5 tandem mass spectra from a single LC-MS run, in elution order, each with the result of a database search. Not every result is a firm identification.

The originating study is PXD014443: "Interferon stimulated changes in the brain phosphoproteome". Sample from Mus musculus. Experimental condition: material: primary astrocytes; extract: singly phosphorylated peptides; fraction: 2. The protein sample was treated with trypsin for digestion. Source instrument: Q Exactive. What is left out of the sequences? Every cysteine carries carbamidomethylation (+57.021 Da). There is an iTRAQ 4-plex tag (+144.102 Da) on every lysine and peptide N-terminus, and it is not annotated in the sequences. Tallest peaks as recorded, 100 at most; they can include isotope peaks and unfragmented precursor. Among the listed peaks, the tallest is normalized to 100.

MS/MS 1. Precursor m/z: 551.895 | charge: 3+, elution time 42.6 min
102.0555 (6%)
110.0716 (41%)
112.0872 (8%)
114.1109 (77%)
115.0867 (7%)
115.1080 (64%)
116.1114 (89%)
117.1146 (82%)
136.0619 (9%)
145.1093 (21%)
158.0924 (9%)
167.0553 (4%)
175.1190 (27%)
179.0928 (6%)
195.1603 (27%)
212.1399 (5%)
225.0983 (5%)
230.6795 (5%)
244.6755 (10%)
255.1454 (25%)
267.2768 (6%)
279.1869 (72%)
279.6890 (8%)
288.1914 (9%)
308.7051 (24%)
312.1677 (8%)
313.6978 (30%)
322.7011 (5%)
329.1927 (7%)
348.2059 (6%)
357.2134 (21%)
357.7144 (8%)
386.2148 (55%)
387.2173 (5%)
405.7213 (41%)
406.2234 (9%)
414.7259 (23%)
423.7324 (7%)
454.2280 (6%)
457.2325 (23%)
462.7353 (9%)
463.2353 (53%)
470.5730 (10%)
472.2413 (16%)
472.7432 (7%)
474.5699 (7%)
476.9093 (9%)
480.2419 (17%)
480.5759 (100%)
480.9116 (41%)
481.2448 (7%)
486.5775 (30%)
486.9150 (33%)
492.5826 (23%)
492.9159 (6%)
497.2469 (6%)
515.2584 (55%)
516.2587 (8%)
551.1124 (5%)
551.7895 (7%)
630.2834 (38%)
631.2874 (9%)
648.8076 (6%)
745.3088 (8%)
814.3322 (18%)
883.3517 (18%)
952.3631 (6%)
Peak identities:
175.12 y1
329.19 y3
386.21 y4
515.26 y5
630.28 y6
745.31 y7
244.68 b2++
288.19 b3++
158.09 y1-NH3
255.15 y2-NH3
312.17 y3-NH3
497.25 y5-H2O
814.33 y8-H3PO4
279.19 b3-H2O++
322.70 b4-H3PO4++
102.06 Imm-E
112.09 Imm-R-NH3
145.11 cleaved tag
114.11 reporter ion
115.11 reporter ion
116.11 reporter ion
117.11 reporter ion
279.69 b3-H2O++ 13C
387.22 y4 13C
516.26 y5 13C
631.29 y6 13C
Plausible peptides: {"KASS(+79.97)S(+79.97)DDEGGPR": "55%", "KAS(+79.97)SS(+79.97)DDEGGPR": "40%"}
The fragments leave the site open.

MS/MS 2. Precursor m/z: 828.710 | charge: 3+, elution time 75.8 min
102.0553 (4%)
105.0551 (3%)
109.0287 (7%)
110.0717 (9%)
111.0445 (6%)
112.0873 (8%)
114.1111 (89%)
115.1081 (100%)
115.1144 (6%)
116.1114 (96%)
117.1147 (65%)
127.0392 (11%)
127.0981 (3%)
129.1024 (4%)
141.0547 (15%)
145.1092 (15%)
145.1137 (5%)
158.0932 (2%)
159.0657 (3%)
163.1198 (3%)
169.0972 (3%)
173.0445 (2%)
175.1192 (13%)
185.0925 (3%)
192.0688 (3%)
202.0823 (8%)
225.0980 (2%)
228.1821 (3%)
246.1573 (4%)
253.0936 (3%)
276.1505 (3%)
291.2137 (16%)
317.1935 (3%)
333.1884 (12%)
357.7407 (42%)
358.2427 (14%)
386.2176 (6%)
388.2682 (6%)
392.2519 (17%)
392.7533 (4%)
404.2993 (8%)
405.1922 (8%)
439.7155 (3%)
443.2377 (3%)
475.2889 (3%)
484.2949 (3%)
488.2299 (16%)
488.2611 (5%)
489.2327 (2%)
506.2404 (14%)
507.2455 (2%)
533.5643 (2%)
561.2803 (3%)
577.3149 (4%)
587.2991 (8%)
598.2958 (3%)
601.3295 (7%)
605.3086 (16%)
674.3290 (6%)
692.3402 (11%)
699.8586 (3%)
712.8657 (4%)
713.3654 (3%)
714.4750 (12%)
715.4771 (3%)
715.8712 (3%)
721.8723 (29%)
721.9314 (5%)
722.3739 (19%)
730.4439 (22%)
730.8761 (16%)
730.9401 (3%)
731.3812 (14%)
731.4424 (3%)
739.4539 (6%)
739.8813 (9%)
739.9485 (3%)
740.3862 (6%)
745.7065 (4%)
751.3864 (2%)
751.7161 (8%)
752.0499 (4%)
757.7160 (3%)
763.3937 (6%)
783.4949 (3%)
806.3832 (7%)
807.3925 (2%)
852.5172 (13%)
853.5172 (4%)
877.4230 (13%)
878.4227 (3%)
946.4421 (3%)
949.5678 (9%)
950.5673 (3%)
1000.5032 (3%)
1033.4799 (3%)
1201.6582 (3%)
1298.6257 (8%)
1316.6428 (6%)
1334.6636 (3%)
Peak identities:
291.21 y1
404.30 y2
714.48 y5
357.74 y5++
276.15 b1
405.19 b2
506.24 b3
605.31 b4
692.34 b5
806.38 b6
877.42 b7
783.49 y6-H3PO4
392.25 y6-H3PO4++
484.29 y8-H3PO4++
488.23 b3-H2O
587.30 b4-H2O
674.33 b5-H2O
946.44 b8-H2O
1033.48 b9-H2O
577.31 a4
102.06 Imm-E
112.09 Imm-R-NH3
145.11 cleaved tag
114.11 reporter ion
115.11 reporter ion
115.11 reporter ion
116.11 reporter ion
117.11 reporter ion
358.24 y5++ 13C
392.75 y6-H3PO4++ 13C
489.23 b3-H2O 13C
507.25 b3 13C
715.48 y5 13C
807.39 b6 13C
878.42 b7 13C
Plausible peptides: {"METVSNASSSS(+79.97)NPSS(+79.97)PGRIK": "25%", "METVSNASSSSNPS(+79.97)S(+79.97)PGRIK": "25%", "METVSNASSS(+79.97)SNPSS(+79.97)PGRIK": "20%", "METVSNASS(+79.97)SSNPSS(+79.97)PGRIK": "15%"}
The fragments leave the site open.

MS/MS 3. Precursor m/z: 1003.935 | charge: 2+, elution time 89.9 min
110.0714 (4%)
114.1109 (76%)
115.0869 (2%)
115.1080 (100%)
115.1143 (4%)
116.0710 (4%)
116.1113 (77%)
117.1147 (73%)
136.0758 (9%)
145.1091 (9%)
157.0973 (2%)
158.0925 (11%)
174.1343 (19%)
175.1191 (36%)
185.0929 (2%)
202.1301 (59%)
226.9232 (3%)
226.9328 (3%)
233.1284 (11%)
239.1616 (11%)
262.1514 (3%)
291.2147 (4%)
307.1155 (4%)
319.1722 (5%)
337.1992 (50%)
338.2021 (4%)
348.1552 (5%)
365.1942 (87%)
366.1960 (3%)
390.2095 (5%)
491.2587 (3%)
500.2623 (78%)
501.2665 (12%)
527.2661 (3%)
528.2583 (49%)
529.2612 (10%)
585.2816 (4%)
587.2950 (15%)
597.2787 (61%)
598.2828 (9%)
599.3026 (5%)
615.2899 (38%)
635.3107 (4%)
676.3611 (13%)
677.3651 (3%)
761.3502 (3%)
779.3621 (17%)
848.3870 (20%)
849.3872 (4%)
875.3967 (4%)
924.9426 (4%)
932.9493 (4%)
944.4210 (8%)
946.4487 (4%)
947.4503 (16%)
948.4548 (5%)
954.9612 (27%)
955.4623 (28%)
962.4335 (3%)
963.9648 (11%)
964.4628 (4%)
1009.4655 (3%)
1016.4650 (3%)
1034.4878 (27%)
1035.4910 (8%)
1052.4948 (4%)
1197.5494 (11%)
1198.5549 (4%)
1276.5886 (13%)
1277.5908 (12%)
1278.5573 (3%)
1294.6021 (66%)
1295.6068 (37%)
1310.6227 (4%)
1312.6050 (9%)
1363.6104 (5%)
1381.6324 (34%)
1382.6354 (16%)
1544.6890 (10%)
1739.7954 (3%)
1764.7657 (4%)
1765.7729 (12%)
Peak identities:
175.12 y1
262.15 y2
319.17 y3
390.21 y4
491.26 y5
635.31 y7
779.36 y9
202.13 b1
365.19 b2
528.26 b3
615.29 b4
875.40 b6
962.43 b7
158.09 y1-NH3
761.35 y9-H2O
848.39 y10-H3PO4
947.45 y11-H3PO4
1034.49 y12-H3PO4
1197.55 y13-H3PO4
1294.60 y14-H3PO4
1381.63 y15-H3PO4
1544.69 y16-H3PO4
597.28 b4-H2O
944.42 b7-H2O
174.13 a1
337.20 a2
500.26 a3
587.30 a4
157.10 internal-SP-CO
185.09 internal-SP
348.16 internal-YSP
136.08 Imm-Y
145.11 cleaved tag
114.11 reporter ion
115.11 reporter ion
115.11 reporter ion
116.11 reporter ion
117.11 reporter ion
338.20 a2 13C
366.20 b2 13C
501.27 a3 13C
529.26 b3 13C
598.28 b4-H2O 13C
849.39 y10-H3PO4 13C
948.45 y11-H3PO4 13C
1035.49 y12-H3PO4 13C
1198.55 y13-H3PO4 13C
1295.61 y14-H3PO4 13C
1382.64 y15-H3PO4 13C
Plausible peptides: {"GYYSPYSVS(+79.97)GSGSTAGSR": "95%"}

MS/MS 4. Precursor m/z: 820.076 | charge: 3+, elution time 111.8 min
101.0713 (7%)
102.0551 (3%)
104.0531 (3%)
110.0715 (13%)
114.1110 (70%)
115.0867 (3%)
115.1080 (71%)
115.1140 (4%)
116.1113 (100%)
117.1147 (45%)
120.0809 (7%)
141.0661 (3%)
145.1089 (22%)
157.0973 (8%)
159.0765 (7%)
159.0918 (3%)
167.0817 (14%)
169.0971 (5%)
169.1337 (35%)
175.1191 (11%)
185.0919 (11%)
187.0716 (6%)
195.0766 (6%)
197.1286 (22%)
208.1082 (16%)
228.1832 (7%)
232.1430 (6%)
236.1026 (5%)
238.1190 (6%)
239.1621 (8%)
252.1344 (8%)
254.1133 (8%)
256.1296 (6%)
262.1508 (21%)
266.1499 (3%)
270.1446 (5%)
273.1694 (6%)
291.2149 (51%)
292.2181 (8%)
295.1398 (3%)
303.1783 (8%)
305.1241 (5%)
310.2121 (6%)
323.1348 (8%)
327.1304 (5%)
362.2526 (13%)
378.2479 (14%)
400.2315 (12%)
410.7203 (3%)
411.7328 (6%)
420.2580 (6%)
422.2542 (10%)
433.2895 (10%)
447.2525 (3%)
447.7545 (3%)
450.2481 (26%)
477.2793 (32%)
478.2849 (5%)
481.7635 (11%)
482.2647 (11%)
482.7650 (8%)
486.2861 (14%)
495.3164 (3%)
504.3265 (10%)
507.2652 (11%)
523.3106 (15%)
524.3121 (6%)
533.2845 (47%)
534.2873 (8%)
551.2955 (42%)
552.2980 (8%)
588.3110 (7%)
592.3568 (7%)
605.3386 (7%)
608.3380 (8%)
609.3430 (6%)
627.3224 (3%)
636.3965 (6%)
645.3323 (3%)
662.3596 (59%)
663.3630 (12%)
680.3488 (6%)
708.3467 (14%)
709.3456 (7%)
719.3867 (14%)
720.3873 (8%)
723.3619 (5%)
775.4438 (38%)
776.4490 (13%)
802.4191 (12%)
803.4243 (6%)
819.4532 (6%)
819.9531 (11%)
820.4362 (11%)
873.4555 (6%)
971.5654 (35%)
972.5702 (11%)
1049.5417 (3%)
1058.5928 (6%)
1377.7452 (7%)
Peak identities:
291.21 y1
420.26 y2
477.28 y3
605.34 y4
662.36 y5
775.44 y6
971.57 y8
486.29 y8++
1058.59 y9
232.14 b1
303.18 b2
450.25 b3
551.30 b4
719.39 b6
1049.54 b10
588.31 y4-NH3
645.33 y5-NH3
533.28 b4-H2O
802.42 b7-H2O
873.46 b8-H2O
422.25 a3
141.07 internal-TG-H2O
157.10 internal-PS-CO
159.08 internal-TG
167.08 internal-PS-H2O
169.10 internal-PA
169.13 internal-PV-CO
185.09 internal-PS
187.07 internal-GE
197.13 internal-PV
252.13 internal-TPA-H2O
270.14 internal-TPA
310.21 internal-PVL
101.07 Imm-Q
102.06 Imm-E
120.08 Imm-F
145.11 cleaved tag
114.11 reporter ion
115.11 reporter ion
115.11 reporter ion
116.11 reporter ion
117.11 reporter ion
292.22 y1 13C
478.28 y3 13C
534.29 b4-H2O 13C
552.30 b4 13C
663.36 y5 13C
720.39 b6 13C
776.45 y6 13C
803.42 b7-H2O 13C
972.57 y8 13C
Plausible peptides: {"SAFTPATATGSS(+79.97)PSPVLGQGEK": "75%", "SAFTPATATGS(+79.97)SPSPVLGQGEK": "20%"}
The fragments leave the site open.

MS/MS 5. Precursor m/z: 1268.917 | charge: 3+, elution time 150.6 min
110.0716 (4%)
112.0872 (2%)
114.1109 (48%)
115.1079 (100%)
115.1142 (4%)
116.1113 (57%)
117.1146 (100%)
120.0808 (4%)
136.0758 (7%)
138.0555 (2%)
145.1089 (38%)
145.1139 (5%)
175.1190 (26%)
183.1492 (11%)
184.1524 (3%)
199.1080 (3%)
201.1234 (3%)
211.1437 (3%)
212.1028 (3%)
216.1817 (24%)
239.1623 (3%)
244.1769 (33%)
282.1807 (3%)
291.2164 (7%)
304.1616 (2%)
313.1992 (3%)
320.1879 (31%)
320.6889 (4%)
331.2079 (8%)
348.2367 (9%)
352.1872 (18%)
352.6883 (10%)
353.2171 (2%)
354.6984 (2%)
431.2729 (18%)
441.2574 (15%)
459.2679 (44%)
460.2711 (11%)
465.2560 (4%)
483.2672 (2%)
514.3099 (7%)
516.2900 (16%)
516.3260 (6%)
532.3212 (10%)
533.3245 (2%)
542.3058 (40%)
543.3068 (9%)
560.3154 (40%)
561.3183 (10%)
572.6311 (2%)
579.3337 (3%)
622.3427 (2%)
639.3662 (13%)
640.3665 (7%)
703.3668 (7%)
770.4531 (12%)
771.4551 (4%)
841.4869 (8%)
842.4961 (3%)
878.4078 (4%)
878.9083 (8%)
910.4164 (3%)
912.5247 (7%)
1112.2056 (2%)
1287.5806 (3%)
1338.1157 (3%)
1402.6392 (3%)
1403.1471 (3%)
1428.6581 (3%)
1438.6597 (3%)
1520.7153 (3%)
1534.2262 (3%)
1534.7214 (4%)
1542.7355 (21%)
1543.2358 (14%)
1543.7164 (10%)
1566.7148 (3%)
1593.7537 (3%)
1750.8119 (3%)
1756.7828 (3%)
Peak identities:
175.12 y1
703.37 y6
352.19 y6++
244.18 b1
331.21 b2
459.27 b3
560.32 b4
770.45 b6
841.49 b7
912.52 b8
639.37 y6-CH4SO
320.19 y6-CH4SO++
910.42 y16-H3PO4++
313.20 b2-H2O
441.26 b3-H2O
542.31 b4-H2O
216.18 a1
431.27 a3
532.32 a4
183.15 internal-PI-CO
199.11 internal-TP
201.12 internal-SL
211.14 internal-PI
212.10 internal-PN
282.18 internal-PIA
353.22 internal-PIAA
112.09 Imm-R-NH3
120.08 Imm-F
136.08 Imm-Y
145.11 cleaved tag
114.11 reporter ion
115.11 reporter ion
115.11 reporter ion
116.11 reporter ion
117.11 reporter ion
184.15 internal-PI-CO 13C
320.69 y6-CH4SO++ 13C
352.69 y6++ 13C
460.27 b3 13C
533.32 a4 13C
543.31 b4-H2O 13C
561.32 b4 13C
640.37 y6-CH4SO 13C
771.46 b6 13C
842.50 b7 13C
Plausible peptides: {"VSQTPIAAGTGPNFSLSDLESSSYYSMS(+79.97)PGAM(+15.99)RR": "50%", "VSQTPIAAGTGPNFSLSDLESSSYYS(+79.97)MSPGAM(+15.99)RR": "5%", "VSQTPIAAGTGPNFSLSDLES(+79.97)SSYYSMSPGAM(+15.99)RR": "5%", "VSQTPIAAGTGPNFSLSDLESSS(+79.97)YYSMSPGAM(+15.99)RR": "5%"}
The fragments leave the site open.